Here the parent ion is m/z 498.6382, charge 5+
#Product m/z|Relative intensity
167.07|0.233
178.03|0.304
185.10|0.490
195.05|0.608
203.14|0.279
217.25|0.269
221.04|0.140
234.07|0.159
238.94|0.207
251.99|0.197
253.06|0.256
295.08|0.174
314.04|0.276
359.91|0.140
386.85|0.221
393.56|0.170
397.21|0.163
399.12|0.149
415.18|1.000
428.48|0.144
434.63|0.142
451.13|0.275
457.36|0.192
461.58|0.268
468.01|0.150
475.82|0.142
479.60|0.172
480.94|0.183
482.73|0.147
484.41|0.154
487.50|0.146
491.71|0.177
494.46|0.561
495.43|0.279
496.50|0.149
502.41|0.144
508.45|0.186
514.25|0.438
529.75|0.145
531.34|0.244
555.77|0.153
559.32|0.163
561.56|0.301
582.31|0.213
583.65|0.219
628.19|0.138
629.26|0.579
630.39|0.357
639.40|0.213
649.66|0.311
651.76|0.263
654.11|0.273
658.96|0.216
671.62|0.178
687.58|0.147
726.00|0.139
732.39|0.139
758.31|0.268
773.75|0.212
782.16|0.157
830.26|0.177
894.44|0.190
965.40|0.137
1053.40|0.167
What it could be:
1. GHTHSSAEHDK[Label:13C(6)15N(2)]NQSAK[Label:13C(6)15N(2)]EDVTER[Label:13C(6)15N(4)] | 99%
PTMs: a heavy SILAC label on K11, a heavy SILAC label on K16 and a heavy SILAC label on R22; Error: +0.4 ppm; Explained intensity: 33%; Bond coverage: 11 of 21; Protein's organism: Homo sapiens; Observed mass: 2488.155 Da; Residues the ladder does not order: G1-H2, T3-H4, S5-E8, H9-S14
Annotated peaks: a2+ or y1-H2O+ 167.07, y1+ 185.10, b2+ 195.05, b4++ 217.25, y2+ 314.04, y3-H2O+ 397.21, y3+ 415.18, y4+ 514.25, y14+++ 561.56, y5+ 629.26, y6+ 758.31, y7+ 894.44, y8+ 965.40

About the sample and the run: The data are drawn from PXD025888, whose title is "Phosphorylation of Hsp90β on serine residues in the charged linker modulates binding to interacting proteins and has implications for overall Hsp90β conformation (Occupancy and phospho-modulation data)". Biological source: Homo sapiens. The experiment used Orbitrap Fusion as its mass spectrometer. Low-resolution MS/MS; allow 0.5 m/z on fragment masses.